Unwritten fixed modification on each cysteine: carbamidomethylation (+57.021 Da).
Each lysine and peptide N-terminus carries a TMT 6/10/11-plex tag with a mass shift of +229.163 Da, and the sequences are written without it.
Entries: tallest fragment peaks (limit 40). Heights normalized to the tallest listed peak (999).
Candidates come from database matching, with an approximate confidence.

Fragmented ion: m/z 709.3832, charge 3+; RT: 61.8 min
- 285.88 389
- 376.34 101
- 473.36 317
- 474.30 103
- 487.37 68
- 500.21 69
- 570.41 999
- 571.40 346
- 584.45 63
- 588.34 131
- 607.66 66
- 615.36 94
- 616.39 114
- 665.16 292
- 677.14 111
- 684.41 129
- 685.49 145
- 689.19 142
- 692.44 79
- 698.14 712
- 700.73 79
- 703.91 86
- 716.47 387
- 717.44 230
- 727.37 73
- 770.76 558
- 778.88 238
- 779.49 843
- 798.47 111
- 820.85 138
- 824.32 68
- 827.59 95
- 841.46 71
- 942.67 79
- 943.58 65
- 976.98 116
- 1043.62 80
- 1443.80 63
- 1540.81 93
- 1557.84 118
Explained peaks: y1 +K = 376.34, y2 +P = 473.36, y3 +P = 570.41, y3(2+) = 285.88, y4 +N = 684.41, y5 +N = 798.47, b3 +CVV = 588.34, b4 +Q = 716.47, b6 +PE = 942.67, b7 +T = 1043.62, b10(2+) +GDL = 665.16, b12(2+) +NN = 778.88, b13(2+) +P = 827.59, y2 isotope = 474.30, y3 isotope = 571.40, b4 isotope = 717.44
What it could be: {"CVVQPETGDLNNPPK": 0.99}
Mods: only the fixed ones
Elemental formula: C86[13C]8H154N22[15N]2O29S
Monoisotopic mass: 2125.1243 Da
Mass error: +1.6 ppm
Intensity explained: 50%
Backbone bonds with an ion: 9 of 14
Organism: Homo sapiens
Neutral mass: 2125.128 Da

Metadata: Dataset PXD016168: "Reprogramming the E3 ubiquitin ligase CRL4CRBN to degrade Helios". The sample under study is from Homo sapiens. Experimental condition: run type: fraction series; strain: Jurkat; material: cells; health: T-cell acute lymphoblastic leukemia cell line; time: 4 hours; tmt channels: vehicle (DMSO) x3, ALV1 1 µM, ALV2 1 µM; fraction: 11. The proteins had been digested by trypsin. Data were collected with CID fragmentation on Orbitrap Fusion Lumos. Fragment masses are of low resolution, good to about 0.5 m/z.